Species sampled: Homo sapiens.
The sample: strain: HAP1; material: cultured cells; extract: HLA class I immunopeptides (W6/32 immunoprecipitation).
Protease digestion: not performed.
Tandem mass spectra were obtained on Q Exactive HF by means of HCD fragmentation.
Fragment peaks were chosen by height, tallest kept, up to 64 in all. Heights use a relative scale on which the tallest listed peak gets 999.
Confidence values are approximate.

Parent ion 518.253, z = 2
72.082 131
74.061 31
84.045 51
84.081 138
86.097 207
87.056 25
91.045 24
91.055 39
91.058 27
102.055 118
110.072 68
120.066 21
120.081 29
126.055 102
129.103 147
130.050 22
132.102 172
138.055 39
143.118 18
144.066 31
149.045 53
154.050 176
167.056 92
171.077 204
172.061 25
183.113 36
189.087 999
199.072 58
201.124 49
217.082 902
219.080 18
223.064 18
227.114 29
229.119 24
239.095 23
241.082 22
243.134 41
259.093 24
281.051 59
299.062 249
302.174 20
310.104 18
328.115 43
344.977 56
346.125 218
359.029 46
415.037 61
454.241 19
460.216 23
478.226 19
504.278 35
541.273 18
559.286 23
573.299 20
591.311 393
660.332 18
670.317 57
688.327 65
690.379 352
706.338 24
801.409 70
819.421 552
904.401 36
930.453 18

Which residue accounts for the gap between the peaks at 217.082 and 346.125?
The observed gap, 129.043, agrees with the residue mass of glutamate (E), 129.043.

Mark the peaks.
132.102 y(1); 504.278 y(4); 591.311 y(5); 690.379 y(6); 819.421 y(7); 217.082 b(2); 346.125 b(3); 688.327 b(6); 904.401 b(8); 243.134 y(2)-H2O; 573.299 y(5)-H2O; 801.409 y(7)-H2O; 930.453 y(8)-H2O; 199.072 b(2)-H2O; 328.115 b(3)-H2O; 670.317 b(6)-H2O; 189.087 a(2); 660.332 a(6); 201.124 internal EV-CO; 229.119 internal EV; 241.082 internal EE-H2O; 259.093 internal EE; 460.216 internal SRSE; 72.082 Imm-V; 84.045 Imm-E-H2O; 86.097 Imm-L/I; 102.055 Imm-E

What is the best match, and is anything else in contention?
SEEVSRSEL
Reliability: 99%

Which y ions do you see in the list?
y1, y4, y5, y6 and y7.

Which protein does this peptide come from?
Caspase-8 (CASP8, Q14790), residues 109 to 117.

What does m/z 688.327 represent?
The peak at m/z 688.327 is b(6): the first 6 residues (SEEVSR), charge 1+.